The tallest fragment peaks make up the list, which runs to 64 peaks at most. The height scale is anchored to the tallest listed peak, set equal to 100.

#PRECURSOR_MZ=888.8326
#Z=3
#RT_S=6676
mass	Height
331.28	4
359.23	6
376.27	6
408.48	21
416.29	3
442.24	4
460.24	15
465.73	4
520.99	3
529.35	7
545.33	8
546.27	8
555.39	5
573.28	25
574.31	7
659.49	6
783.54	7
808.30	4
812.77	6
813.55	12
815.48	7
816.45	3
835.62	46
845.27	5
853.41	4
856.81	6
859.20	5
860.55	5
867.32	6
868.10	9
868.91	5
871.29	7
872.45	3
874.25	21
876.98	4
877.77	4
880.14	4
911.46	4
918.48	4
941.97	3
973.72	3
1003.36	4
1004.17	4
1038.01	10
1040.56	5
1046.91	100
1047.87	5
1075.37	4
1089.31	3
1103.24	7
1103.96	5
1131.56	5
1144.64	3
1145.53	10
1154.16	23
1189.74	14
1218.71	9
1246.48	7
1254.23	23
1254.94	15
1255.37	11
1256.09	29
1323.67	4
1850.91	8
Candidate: [TMT6plex]-ETIPLQESTLYTEDRLGLK[TMT6plex]
Match confidence: 0.99
Next best: none
Chemical formula: C113[13C]8H200N26[15N]2O38
Intensity explained: 44%
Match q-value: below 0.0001
Source protein: Palmitoyl-protein thioesterase 1 (Ppt1, O88531)
Position in protein: 254-272
Organism: Mus musculus
Neutral mass: 2663.476 Da
Fragment ions:
- 331.28: a1
- 376.27: y1
- 408.48: y5^2
- 460.24: b2
- 465.73: y6^2
- 529.35: y3-NH3
- 545.33: a3
- 555.39: b3-H2O
- 573.28: b3
- 574.31: b3 iso1
- 659.49: y4
- 783.54: b5
- 815.48: y5
- 816.45: y5 iso1
- 868.10: b13^2
- 877.77: y13^2
- 911.46: b6
- 1038.01: y16-NH3^2 or y16-H2O^2
- 1040.56: b7
- 1046.91: y16^2
- 1103.24: y17^2
- 1145.53: b18^2

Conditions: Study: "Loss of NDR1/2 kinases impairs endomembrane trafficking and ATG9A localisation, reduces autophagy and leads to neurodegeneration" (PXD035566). Sample: Mus musculus. Sample conditions: strain: C57BL/6J background; material: hippocampus; time: postnatal day 20; extract: total proteome (phospho-enrichment flow-through), high-pH reversed-phase fraction; tmt mix: 5 control and 5 Ndr1/2 double knockout hippocampi; fraction: high-pH fraction 4. The protease used was trypsin. The peptide ions were fragmented by CID; the mass spectrometer was Orbitrap Eclipse. Fragments were measured at unit resolution, so match them within 0.5 m/z.